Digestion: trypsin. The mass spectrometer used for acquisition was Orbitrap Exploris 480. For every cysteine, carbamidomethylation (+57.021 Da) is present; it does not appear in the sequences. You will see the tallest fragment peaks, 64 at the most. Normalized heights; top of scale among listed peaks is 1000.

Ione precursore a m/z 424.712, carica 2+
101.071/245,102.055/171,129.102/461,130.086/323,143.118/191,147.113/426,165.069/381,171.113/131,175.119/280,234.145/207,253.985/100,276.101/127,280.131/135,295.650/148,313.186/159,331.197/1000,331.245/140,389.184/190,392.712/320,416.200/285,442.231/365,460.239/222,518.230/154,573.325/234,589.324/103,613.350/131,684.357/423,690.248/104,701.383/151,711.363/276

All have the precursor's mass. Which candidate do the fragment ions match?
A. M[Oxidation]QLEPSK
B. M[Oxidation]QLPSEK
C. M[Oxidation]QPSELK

Result: A, M[Oxidation]QLEPSK. Match counts for b and y ions: 9 for A, 6 for B and 4 for C.

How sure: very high, 99%
Labelled peaks: y1 = 147.11; y2 = 234.15; y3 = 331.20; y4 = 460.24; y5 = 573.33; y6 = 701.38; b2 = 276.10; b3 = 389.18; b4 = 518.23; y1-H2O = 129.10; y1-NH3 = 130.09; y3-H2O = 313.19; y4-H2O = 442.23; y6-NH3 = 684.36; precursor-CH4SO^2 = 392.71; precursor-NH3^2 = 416.20; Q immonium = 101.07; E immonium = 102.06